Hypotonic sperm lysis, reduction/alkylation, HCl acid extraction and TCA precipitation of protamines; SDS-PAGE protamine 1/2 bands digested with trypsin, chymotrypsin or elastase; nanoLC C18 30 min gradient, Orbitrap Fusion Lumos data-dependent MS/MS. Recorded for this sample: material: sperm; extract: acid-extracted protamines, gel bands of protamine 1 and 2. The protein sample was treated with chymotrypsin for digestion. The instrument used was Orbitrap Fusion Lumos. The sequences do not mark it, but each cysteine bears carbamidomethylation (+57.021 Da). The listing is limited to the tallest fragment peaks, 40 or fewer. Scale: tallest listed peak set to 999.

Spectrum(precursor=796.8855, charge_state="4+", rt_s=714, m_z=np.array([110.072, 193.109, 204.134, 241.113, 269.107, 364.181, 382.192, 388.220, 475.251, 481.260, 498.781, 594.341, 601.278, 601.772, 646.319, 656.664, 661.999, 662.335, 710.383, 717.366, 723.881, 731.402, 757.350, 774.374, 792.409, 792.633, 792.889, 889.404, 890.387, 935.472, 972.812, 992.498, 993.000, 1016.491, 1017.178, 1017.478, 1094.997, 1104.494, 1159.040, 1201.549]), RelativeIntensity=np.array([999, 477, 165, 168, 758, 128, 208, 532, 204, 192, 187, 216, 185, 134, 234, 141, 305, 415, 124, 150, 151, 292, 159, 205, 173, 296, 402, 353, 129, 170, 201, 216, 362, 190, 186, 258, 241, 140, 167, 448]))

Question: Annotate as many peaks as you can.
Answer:
204.13 → y2 +GK
388.22 → y4 +PS
475.25 → y5 +S
646.32 → y7 +GN
774.37 → y8 +Q
889.40 → y9 +D
1104.49 → y11 +SQ
1201.55 → y12 +P
601.28 → y12^2+
1095.00 → y22^2+
1159.04 → y23^2+ +K
972.81 → y28^3+
1016.49 → y29^3+ +M
269.11 → b2 +HM
382.19 → b3 +I
481.26 → b4 +V
594.34 → b5 +I
731.40 → b6 +H
498.78 → b8^2+ +HK
723.88 → b13^2+
792.41 → b14^2+ +H
935.47 → b17^2+ +GTQ
992.50 → b18^2+ +N
662.00 → b18^3+
757.35 → y8-NH3
364.18 → b3-H2O
241.11 → a2
792.63 → p-NH3^4+
110.07 → H immonium
662.34 → b18^3+ isotope
792.89 → p-NH3^4+ isotope
993.00 → b18^2+ isotope

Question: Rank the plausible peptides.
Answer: HMIVIHHKGGQAHHGTQNPSQDQGNSPSGK
Assignment confidence: 0.99

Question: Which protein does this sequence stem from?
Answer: Semenogelin-2 (SEMG2, Q02383), residues 124 to 153.

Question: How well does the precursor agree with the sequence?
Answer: The calculated value is m/z 796.8855, and the resulting error is 0.0 ppm.